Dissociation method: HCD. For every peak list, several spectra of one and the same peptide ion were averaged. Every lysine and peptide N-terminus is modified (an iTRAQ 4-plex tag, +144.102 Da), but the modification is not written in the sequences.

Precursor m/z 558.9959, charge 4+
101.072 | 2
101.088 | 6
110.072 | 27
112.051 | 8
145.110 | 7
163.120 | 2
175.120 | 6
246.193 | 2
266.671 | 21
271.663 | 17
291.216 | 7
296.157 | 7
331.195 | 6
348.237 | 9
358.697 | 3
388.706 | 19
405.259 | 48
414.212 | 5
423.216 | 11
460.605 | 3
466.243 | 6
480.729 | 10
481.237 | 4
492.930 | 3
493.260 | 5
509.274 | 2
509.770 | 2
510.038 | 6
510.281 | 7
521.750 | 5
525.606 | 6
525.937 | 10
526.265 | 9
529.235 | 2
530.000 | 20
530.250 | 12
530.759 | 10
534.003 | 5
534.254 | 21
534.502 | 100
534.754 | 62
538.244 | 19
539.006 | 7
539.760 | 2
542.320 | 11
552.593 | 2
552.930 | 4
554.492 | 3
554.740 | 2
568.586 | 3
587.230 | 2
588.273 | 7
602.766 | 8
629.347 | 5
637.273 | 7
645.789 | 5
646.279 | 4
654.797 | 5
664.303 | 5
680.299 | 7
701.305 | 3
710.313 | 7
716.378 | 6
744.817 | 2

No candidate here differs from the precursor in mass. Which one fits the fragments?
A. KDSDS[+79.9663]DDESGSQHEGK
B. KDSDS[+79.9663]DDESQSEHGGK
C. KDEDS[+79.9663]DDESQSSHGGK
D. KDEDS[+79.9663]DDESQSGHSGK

KDEDS[+79.9663]DDESQSSHGGK, candidate C.

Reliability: almost certain, 99%
Explained peaks:
m/z 101.072: imm. Q
m/z 110.072: imm. H
m/z 145.110: intact tag
m/z 266.671: b2++
m/z 271.663: y4++
m/z 291.216: y1
m/z 331.195: b3++
m/z 348.237: y2
m/z 358.697: y6++
m/z 388.706: b4++
m/z 405.259: y3
m/z 414.212: y7-NH3++
m/z 423.216: b5-H3PO4++
m/z 466.243: y8++
m/z 480.729: b6-H3PO4++
m/z 481.237: b6-H3PO4++ M+1
m/z 521.750: y9-H2O++
m/z 530.759: y9++
m/z 534.502: prec-H3PO4++++
m/z 534.754: prec-H3PO4++++ M+1
m/z 538.244: b7-H3PO4++
m/z 542.320: y4
m/z 554.492: prec-H2O++++
m/z 554.740: prec-NH3++++
m/z 587.230: b7++
m/z 588.273: y10++
m/z 602.766: b8-H3PO4++
m/z 629.347: y5
m/z 637.273: y11-NH3++
m/z 645.789: y11++
m/z 646.279: b9-H3PO4++
m/z 680.299: y12-H3PO4++
m/z 710.313: b10-H3PO4++
m/z 716.378: y6